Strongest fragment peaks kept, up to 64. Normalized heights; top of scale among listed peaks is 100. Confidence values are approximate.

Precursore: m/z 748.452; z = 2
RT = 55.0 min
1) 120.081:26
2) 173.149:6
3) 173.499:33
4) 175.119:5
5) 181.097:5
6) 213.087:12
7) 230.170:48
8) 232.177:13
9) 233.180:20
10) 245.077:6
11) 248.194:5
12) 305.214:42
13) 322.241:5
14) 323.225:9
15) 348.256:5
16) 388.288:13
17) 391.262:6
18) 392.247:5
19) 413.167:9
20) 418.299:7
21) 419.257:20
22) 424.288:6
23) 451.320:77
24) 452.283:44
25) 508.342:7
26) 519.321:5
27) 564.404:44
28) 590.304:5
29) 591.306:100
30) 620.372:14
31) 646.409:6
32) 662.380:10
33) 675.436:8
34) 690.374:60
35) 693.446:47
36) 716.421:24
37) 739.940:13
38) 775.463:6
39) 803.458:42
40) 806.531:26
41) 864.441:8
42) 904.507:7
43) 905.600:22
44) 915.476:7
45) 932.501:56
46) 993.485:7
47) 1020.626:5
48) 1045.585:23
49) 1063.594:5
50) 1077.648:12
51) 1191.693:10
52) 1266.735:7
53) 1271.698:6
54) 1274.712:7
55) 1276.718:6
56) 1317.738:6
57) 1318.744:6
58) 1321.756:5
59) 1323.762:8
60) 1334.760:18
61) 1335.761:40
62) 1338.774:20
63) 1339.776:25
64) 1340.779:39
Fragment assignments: y1 +K(+304.21) = 451.320 | y2 +L = 564.404 | y3 +E = 693.446 | y4 +I = 806.531 | y5 +V = 905.600 | y6 +D = 1020.626 | y7 +G = 1077.648 | b1 +(+304.21)-N = 419.257 | b3 +GD = 591.306 | b4 +V = 690.374 | b5 +I = 803.458 | b6 +E = 932.501 | b7 +L = 1045.585 | y3-H2O = 675.436 | b6-NH3 = 915.476 | a1 = 391.262 | a4 = 662.380 | a5 = 775.463 | a6 = 904.507 | p-NH3++ = 739.940 | cleaved tag = 305.214
Top candidate: (+304.21)-NGDVIELK(+304.21) (99%)
PTMs: a TMTpro tag on the N-terminus and a TMTpro tag on K8 | Calculated mass: 1494.8903 Da | Intensity explained: 53% | Backbone bonds with an ion: 7 of 7 | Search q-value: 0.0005 | Protein: Tyrosine-protein phosphatase non-receptor type 11 (Ptpn11, P41499) | Protein's organism: Rattus norvegicus | Order not shown by the fragments: none

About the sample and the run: Sampled organism(s): Rattus norvegicus. Recorded for this sample: material: whole brain. The sample was digested using trypsin. Acquisition: HCD on Orbitrap Fusion.